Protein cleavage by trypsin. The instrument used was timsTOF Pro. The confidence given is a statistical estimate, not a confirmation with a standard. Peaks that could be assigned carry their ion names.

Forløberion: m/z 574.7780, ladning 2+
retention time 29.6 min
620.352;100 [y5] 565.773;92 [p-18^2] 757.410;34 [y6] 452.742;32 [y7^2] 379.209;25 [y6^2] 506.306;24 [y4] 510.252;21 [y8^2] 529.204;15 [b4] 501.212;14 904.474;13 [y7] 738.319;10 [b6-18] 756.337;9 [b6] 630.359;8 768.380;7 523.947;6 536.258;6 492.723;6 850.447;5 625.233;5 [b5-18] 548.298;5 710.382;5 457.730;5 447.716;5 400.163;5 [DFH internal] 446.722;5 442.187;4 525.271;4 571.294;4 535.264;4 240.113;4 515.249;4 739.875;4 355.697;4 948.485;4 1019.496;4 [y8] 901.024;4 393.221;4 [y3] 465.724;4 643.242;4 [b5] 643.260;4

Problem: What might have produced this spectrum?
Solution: EDFHNLFAR
Conf.: firm, 99%